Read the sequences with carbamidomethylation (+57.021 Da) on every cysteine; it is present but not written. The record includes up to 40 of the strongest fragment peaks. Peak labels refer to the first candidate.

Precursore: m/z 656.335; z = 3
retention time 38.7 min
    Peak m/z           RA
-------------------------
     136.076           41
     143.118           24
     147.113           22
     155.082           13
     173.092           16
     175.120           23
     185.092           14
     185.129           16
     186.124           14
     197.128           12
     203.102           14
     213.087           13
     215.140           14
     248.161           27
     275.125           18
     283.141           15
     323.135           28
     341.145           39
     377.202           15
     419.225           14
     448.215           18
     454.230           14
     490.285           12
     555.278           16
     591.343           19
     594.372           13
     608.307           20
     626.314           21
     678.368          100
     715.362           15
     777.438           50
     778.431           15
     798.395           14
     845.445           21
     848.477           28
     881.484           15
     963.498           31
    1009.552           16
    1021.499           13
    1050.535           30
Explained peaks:
- 147.11: y1+ +K
- 248.16: y2+ +T
- 377.20: y3+ +E
- 490.29: y4+ +L
- 591.34: y5+ +T
- 678.37: y6+ +S
- 777.44: y7+ +V
- 848.48: y8+ +A
- 963.50: y9+ +D
- 1050.54: y10+ +S
- 715.36: b7+
- 213.09: b2-H2O+
- 341.15: b3-H2O+
- 454.23: b4-H2O+
- 555.28: b5-H2O+
- 626.31: b6-H2O+
- 798.40: b8-H2O+
- 203.10: a2+
- 155.08: internal-TA-H2O
- 173.09: internal-TA
- 197.13: internal-LT-H2O
- 215.14: internal-LT
Putative peptide: ETQLTAATTSDAVSTLETK - 99%
Mods: none; Calculated mass: 1965.9742 Da; Bond coverage: 11 of 18; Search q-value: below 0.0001; Measured neutral mass: 1965.983 Da
Looks chimeric with: RLPGAVSAEQLNQALASNK, charge 3, m/z 656.36; its peaks: y4+ 419.23, b6+ 594.37, y8+ 845.45, b9+ 881.48, b10+ 1009.55

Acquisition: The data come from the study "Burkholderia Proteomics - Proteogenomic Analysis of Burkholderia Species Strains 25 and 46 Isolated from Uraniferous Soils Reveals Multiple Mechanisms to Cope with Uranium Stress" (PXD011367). The sample was obtained from Burkholderia sp. H5.7(2011). Sample details: strain: SRS-46; genome: SAMN08567954; material: cells; treatment: uranyl nitrate; dose: 1000 µM uranium; time: 1 day; medium: 4 M medium with 0.04% yeast extract. enzyme=trypsin. Run on Q Exactive.